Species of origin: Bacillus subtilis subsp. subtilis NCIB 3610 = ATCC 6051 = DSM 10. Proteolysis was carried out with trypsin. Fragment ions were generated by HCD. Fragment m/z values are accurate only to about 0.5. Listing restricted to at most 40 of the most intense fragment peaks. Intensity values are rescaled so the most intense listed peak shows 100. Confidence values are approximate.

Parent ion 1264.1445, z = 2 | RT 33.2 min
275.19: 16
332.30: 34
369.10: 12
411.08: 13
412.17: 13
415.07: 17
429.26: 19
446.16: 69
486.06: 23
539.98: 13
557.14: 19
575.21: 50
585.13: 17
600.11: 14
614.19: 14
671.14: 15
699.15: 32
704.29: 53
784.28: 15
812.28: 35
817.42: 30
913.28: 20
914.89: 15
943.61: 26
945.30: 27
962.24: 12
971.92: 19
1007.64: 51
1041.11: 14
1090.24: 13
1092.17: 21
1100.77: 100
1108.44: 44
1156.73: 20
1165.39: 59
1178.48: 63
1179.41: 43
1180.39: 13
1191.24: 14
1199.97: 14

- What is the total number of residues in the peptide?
  A total of 24 residues.

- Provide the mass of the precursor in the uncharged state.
  Evaluating 2 × (m/z − 1.00728) gives 2526.274 Da.

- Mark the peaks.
  y2 = 275.19; y3 = 332.30; y4-17 = 429.26; y4 = 446.16; a5 = 486.06; a6 or y5-18 = 557.14; y5 = 575.21; b6 = 585.13; a7 = 614.19; a8 = 671.14; b8 = 699.15; y6 = 704.29; a9 = 784.28; b9 = 812.28; y7 = 817.42; b10 = 913.28; y16^2+ = 914.89; y17^2+ = 943.61; y8 = 945.30; y18^2+ = 971.92; y19^2+ = 1007.64; y21^2+ = 1100.77; y9 = 1108.44; y22^2+ = 1165.39; b12 = 1178.48; b23^2+ = 1191.24

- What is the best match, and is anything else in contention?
  VVEGEAGGITQHIGAYQIEENGKK (0.99)

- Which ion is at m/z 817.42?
  m/z 817.42: y7, the last 7 residues (IEENGKK), charge 1+.

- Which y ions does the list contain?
  y2, y3, y4, y5, y6, y7, y8, y9, y16, y17, y18, y19, y21 and y22.

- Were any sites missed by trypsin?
  1 altogether: after K23.

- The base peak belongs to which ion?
  The ion at m/z 1100.77 is y21^2+, corresponding to the last 21 residues (GEAGGITQHIGAYQIEENGKK), charge 2+.